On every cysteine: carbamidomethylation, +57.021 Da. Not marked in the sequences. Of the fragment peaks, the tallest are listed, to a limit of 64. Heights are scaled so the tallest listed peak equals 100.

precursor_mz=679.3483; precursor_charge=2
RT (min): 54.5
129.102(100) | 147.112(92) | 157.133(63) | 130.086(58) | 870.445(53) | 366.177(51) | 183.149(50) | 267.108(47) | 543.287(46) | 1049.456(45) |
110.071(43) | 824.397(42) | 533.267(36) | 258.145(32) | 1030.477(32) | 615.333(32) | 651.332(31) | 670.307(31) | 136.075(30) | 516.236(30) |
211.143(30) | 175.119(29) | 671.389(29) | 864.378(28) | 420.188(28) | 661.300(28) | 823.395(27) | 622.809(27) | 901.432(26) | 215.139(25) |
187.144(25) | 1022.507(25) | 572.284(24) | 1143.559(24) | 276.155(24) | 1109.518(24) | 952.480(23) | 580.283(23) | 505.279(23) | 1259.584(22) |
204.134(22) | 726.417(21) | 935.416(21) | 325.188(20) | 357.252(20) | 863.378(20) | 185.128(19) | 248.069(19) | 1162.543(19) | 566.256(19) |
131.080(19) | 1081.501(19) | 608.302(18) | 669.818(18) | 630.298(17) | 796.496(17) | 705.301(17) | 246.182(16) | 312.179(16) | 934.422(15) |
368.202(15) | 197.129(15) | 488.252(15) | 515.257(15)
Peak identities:
175.119: y1
187.144: a2
197.129: b2-18
215.139: b2
543.287: y5
572.284: b5
622.809: y11(2+)
671.389: y6
901.432: y8
1030.477: y9
1143.559: y10
Candidates: {"LTLEDDKPAAER": "99%"}
Modified residues: none
Monoisotopic mass: 1356.6885 Da
Share of listed intensity explained: 16%
Bonds covered: 8 of 11
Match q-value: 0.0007
Taxon: Mus musculus
Stretches of unproven order: P8-E11

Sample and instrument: The sample was prepared from Mus musculus. Cleavage enzyme: trypsin. Measured on Orbitrap Exploris 480 (HCD).